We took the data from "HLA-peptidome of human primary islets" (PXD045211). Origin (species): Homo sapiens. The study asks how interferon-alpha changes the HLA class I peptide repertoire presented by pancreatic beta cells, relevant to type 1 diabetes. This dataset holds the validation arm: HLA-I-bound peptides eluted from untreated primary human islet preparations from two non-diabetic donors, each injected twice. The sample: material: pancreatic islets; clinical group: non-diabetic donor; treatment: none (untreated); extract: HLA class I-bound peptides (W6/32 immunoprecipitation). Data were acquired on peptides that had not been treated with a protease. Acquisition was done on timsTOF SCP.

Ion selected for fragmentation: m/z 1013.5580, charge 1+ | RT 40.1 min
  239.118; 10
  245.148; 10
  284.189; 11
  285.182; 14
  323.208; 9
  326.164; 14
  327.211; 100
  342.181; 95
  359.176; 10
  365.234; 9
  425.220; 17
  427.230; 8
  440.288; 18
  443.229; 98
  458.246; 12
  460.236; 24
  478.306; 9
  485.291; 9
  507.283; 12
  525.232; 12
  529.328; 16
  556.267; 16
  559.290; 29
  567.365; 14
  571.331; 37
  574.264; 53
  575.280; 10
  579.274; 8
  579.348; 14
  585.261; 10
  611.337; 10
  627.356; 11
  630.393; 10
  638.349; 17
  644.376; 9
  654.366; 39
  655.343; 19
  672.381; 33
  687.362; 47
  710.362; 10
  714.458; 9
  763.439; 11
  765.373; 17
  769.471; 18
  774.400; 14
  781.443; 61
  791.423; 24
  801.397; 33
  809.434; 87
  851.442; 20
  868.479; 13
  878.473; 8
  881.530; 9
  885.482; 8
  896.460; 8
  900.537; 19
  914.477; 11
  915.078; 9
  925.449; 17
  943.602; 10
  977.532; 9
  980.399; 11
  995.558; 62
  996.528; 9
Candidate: VLNLMTHSV
ID confidence: very high
Modifications: none; Error: +13.0 ppm; Matched intensity: 65%; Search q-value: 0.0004; Source protein: Cystic fibrosis transmembrane conductance regulator (CFTR, P13569); Location: 769-777; Protein's organism: Homo sapiens; Residues the ladder does not order: none
Peaks accounted for:
  239.118; 10 internal-TH
  245.148; 10 ?
  284.189; 11 ?
  285.182; 14 ?
  323.208; 9 ?
  326.164; 14 ?
  327.211; 100 b3
  342.181; 95 y3
  359.176; 10 internal-NLM
  365.234; 9 ?
  425.220; 17 y4-18
  427.230; 8 ?
  440.288; 18 b4
  443.229; 98 y4
  458.246; 12 ?
  460.236; 24 ?
  478.306; 9 ?
  485.291; 9 ?
  507.283; 12 ?
  525.232; 12 ?
  529.328; 16 ?
  556.267; 16 y5-18
  559.290; 29 ?
  567.365; 14 ?
  571.331; 37 b5
  574.264; 53 y5
  575.280; 10 ?
  579.274; 8 ?
  579.348; 14 ?
  585.261; 10 ?
  611.337; 10 ?
  627.356; 11 ?
  630.393; 10 ?
  638.349; 17 ?
  644.376; 9 a6
  654.366; 39 b6-18
  655.343; 19 b6-17
  672.381; 33 b6
  687.362; 47 y6
  710.362; 10 ?
  714.458; 9 ?
  763.439; 11 ?
  765.373; 17 ?
  769.471; 18 ?
  774.400; 14 ?
  781.443; 61 a7
  791.423; 24 b7-18
  801.397; 33 y7
  809.434; 87 b7
  851.442; 20 ?
  868.479; 13 a8
  878.473; 8 b8-18
  881.530; 9 ?
  885.482; 8 ?
  896.460; 8 b8
  900.537; 19 ?
  914.477; 11 y8
  915.078; 9 ?
  925.449; 17 ?
  943.602; 10 ?
  977.532; 9 ?
  980.399; 11 ?
  995.558; 62 p-18
  996.528; 9 p-17